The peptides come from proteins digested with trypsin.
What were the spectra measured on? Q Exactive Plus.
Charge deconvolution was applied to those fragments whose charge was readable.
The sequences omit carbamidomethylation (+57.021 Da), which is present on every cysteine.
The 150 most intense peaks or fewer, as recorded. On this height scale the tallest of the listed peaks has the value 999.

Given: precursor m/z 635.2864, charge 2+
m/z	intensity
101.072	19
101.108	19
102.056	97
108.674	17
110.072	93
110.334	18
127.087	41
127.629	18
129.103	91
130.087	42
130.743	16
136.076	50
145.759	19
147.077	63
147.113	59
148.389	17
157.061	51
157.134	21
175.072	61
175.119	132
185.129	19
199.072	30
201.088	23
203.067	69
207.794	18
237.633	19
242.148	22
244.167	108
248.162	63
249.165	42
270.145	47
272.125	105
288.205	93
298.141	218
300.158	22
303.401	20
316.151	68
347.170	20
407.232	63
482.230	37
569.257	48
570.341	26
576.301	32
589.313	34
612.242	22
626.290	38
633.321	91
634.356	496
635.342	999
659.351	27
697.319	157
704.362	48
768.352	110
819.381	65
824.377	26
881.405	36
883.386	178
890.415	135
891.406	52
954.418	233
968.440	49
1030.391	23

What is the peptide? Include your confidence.
#1 DSIADAGASSM[Oxidation]TK (confidence 99%)

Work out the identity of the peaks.
y10 954.418
b3-H2O 298.141
y9 883.386
y7 697.319
y8 768.352
y1-H2O 129.103
y7-CH4SO 633.321
b2 203.067
b3 316.151
y9-CH4SO 819.381
y2 248.162
a2 175.072
y1 147.113
y8-CH4SO 704.362
y5 569.257
y1-NH3 130.087
precursor-H2O^2 626.290
y4 482.230
y6-CH4SO 576.301
int IAD 300.158
int IA-CO 157.134
int IA 185.129
immonium K 101.108

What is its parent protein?
DUF6531 domain-containing protein (N5E88_10855, A0AA42QYH1), residues 77 to 89 (shared; other genes: 8).